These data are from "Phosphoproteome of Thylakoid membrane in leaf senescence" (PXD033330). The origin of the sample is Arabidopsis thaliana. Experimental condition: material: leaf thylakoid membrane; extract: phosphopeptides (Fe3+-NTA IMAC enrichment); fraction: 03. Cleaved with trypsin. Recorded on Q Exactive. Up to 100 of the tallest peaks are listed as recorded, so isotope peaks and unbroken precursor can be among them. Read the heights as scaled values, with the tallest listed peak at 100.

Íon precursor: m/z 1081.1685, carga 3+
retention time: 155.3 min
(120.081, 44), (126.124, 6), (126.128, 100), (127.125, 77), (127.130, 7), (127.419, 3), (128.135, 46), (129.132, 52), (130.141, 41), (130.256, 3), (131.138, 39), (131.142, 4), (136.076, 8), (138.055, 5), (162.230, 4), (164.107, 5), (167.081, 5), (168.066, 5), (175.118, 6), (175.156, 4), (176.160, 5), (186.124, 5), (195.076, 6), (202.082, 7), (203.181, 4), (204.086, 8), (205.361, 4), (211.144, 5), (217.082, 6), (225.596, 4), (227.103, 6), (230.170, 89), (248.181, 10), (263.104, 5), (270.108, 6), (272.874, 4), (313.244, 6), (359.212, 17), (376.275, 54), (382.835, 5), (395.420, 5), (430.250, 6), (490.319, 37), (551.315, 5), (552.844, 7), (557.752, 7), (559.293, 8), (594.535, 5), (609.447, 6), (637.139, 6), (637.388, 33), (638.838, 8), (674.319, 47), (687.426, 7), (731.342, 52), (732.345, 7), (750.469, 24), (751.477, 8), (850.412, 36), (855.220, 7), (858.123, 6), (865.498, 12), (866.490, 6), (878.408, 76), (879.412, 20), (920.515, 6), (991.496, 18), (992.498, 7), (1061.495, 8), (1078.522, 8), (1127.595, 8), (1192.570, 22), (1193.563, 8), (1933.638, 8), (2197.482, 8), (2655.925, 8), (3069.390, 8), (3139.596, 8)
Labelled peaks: 126.128 -> tag reporter; 230.170 -> cleaved tag; 127.125 -> tag reporter; 878.408 -> b6+; 376.275 -> y1+; 731.342 -> b5+; 129.132 -> tag reporter; 674.319 -> b4+; 128.135 -> tag reporter; 120.081 -> Imm-F; 130.141 -> tag reporter; 131.138 -> tag reporter; 490.319 -> y2+; 850.412 -> a6+; 637.388 -> y3+; 750.469 -> y4+; 1192.570 -> b9+; 879.412 -> b6+ isotope; 991.496 -> b7+; 359.212 -> b1+; 865.498 -> y5+; 1078.522 -> b8+; 559.293 -> b3+; 1127.595 -> y7+; 751.477 -> y4+ isotope; 127.130 -> tag reporter; 202.082 -> int(SN); 732.345 -> b5+ isotope; 992.498 -> b7+ isotope; 217.082 -> int(SE); 126.124 -> tag reporter; 430.250 -> b2+; 263.104 -> int(FD); 131.142 -> tag reporter
Peptide: (tmt)-EAEDGFLSNVSEDTDEM(ox)FDDLFNK(tmt)
Match probability: 99%
Modifications: a TMT 6/10/11-plex tag on the N-terminus, oxidation on M17 and a TMT 6/10/11-plex tag on K24 | Chemical formula: C134[13C]8H211N29[15N]2O53S | Calculated mass: 3240.4698 Da | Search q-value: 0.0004